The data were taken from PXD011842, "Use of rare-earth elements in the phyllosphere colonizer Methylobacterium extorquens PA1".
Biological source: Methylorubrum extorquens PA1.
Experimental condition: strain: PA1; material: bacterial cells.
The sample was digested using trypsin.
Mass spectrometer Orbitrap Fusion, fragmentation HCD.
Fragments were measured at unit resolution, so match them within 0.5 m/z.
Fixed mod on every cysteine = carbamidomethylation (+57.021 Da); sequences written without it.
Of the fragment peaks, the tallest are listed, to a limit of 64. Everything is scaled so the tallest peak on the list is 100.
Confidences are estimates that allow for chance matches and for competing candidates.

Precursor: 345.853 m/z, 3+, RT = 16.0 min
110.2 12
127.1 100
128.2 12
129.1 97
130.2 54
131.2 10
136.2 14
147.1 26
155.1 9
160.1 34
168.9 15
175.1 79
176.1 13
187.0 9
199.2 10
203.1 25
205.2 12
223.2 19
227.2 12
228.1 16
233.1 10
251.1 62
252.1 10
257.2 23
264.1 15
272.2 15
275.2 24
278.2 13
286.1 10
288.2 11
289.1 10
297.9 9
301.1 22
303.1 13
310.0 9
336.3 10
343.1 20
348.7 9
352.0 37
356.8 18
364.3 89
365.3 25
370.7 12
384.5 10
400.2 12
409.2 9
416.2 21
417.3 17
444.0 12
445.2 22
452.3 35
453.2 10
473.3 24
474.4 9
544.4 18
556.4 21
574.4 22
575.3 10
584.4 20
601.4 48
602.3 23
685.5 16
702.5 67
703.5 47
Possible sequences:
1. MAMTGQIRK (prob. 99%)
Formula: C42H78N14O12S2
Calculated mass: 1034.5365 Da
Bonds covered: 7 of 8
Source protein: Fructose-1,6-bisphosphate aldolase (fba, A0A1S1NYK5)
Residues: 282-290
Protein's organism: Methylorubrum extorquens
Neutral mass: 1034.537 Da
Order not shown by the fragments: M1-A2
Identified fragments:
y1-H2O 129.1
y1 147.1
a2 175.1
b2 203.1
y5 2+ 301.1
y2 303.1
y6 2+ 352.0
y3 416.2
b8 2+ 445.2
y4 544.4
y5 601.4
y5 isotope 602.3
y6 702.5